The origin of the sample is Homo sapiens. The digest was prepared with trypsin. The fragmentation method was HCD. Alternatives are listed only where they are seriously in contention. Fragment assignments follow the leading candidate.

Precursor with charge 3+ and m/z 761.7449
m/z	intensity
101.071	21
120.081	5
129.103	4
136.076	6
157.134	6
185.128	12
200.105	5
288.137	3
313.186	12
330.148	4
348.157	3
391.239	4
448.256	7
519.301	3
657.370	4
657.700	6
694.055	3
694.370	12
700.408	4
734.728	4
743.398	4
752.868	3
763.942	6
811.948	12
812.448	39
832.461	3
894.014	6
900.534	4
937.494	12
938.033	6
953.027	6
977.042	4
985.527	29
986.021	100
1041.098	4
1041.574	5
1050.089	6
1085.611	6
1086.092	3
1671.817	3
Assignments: 391.24: y3 +PFK; 448.26: y4 +G; 812.45: y16(2+); 937.49: y18(2+) +SY; 986.02: y19(2+) +P; 185.13: b2 +IA; 313.19: b3 +Q; 129.10: y1-18; 157.13: a2; 200.11: internal AQ; 348.16: internal PSY; 519.30: internal PPARP; 101.07: Q immonium; 120.08: F immonium; 136.08: Y immonium
Match: IAQPSYPPARPASTLN(deam)VAGPFK - 90%
Modified residues: deamidation on N16
Monoisotopic mass: 2282.2059 Da
Backbone bonds with an ion: 6 of 21